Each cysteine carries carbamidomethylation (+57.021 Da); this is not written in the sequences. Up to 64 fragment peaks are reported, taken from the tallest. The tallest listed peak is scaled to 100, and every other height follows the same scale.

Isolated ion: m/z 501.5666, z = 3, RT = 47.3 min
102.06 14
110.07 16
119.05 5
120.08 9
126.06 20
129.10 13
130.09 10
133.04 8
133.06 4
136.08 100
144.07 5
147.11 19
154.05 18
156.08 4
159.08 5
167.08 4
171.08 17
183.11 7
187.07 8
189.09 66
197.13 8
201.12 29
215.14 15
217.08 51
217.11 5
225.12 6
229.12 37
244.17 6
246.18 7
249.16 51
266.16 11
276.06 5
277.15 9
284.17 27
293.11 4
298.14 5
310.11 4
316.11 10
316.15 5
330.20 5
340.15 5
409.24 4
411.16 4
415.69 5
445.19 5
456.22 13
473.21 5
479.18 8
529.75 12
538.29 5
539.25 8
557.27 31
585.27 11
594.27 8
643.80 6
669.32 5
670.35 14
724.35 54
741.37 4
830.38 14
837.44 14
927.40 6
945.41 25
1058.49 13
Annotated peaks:
147.11: y1
284.17: y2
456.22: y4
557.27: y5
670.35: y6
830.38: y7
415.69: y7²⁺
945.41: y8
473.21: y8²⁺
1058.49: y9
529.75: y9²⁺
594.27: y10²⁺
643.80: y11²⁺
217.08: b2
316.15: b3
445.19: b4
129.10: y1-H2O
130.09: y1-NH3
266.16: y2-H2O
539.25: y5-H2O
927.40: y8-H2O
585.27: y10-H2O²⁺
298.14: b3-H2O
189.09: a2
159.08: int. TG
197.13: int. LT-H2O
201.12: int. EV-CO
215.14: int. LT
229.12: int. EV
276.06: int. DC
310.11: int. GDH
411.16: int. TGDH
102.06: imm(E)
110.07: imm(H)
133.04: imm(C(cam))
Top hit: SEVEIDCLTGDHK
Match probability: 99%
Modifications: only the fixed ones
Theoretical neutral mass: 1501.6719 Da
Precursor mass error: +4.1 ppm
Matched intensity: 57%
Neutral mass: 1501.678 Da

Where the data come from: Origin (species): Homo sapiens. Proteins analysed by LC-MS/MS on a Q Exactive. The sample: method: Q Exactive, LC-MS/MS. The fragments were produced by HCD.